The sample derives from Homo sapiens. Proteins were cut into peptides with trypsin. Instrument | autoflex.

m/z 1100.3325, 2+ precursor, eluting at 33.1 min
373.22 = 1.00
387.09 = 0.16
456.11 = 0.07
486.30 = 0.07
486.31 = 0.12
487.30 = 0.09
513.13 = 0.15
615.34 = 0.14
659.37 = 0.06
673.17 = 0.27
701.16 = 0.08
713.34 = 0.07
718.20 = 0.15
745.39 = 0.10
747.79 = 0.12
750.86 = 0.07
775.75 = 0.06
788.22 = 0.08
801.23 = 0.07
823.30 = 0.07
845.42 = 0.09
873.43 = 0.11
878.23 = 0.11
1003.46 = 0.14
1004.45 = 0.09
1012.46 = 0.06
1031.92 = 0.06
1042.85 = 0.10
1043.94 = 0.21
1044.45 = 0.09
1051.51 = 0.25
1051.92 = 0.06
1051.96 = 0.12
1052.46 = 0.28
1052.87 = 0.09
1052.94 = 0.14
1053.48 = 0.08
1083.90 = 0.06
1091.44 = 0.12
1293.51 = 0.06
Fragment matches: y3 373.22, b3 387.09, y4 486.31, y5 615.34, b6-NH3 701.16, b6 718.20, y7 873.43, b7 878.23
Call: [Gln->pyro-Glu]-QDC[Carbamidomethyl]C[Carbamidomethyl]GNC[Carbamidomethyl]S[Phospho]DS[Phospho]EEELPTR
Chance of being right: 0.90
Other possibilities: none found
Explained intensity: 35%
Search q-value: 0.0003
Organism: Homo sapiens
Precursor neutral mass: 2198.650 Da
Order not shown by the fragments: Q1-C3, C4-N6, S8-S10, P15-R17